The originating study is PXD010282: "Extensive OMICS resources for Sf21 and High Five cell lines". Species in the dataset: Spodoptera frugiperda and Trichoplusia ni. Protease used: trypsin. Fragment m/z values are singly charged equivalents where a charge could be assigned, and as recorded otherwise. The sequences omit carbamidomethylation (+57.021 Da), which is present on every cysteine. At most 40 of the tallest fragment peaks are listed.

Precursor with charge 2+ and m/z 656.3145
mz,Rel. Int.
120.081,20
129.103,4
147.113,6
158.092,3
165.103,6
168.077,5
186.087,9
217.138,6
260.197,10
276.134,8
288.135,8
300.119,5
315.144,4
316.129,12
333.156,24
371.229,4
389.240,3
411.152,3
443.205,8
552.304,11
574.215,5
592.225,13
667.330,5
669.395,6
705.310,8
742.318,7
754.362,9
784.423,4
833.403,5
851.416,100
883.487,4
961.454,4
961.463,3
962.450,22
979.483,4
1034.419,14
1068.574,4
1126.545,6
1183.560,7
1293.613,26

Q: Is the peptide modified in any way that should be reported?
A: Modifications to report: none.

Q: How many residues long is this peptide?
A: A total of 11 residues.

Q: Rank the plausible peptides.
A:
#1 QGFQPSDYELK, firm

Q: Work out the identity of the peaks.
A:
* 120.081 = immonium F
* 129.103 = y1-H2O
* 147.113 = y1
* 158.092 = a2
* 168.077 = b2-H2O
* 186.087 = b2
* 260.197 = y2
* 276.134 = int(FQ)
* 300.119 = int(PSD)
* 315.144 = b3-H2O
* 316.129 = b3-NH3
* 333.156 = b3
* 371.229 = y3-H2O
* 389.240 = y3
* 443.205 = b4-H2O
* 552.304 = y4
* 592.225 = int(PSDYE)
* 667.330 = y5
* 705.310 = int(PSDYEL)
* 742.318 = b7-H2O
* 754.362 = y6
* 833.403 = y7-H2O
* 851.416 = y7
* 961.463 = y8-H2O
* 962.450 = y8-NH3
* 979.483 = y8
* 1034.419 = b9-H2O
* 1126.545 = y9
* 1183.560 = y10

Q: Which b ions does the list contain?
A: b2 and b3.

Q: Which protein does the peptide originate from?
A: Tether containing UBX domain for GLUT4 isoform X1 (LOC113495775, A0A7E5VQQ9, Trichoplusia ni), residues 36 to 46.

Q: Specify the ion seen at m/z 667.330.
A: The peak at m/z 667.330 belongs to y5, i.e. the last 5 residues (DYELK), charge 1+.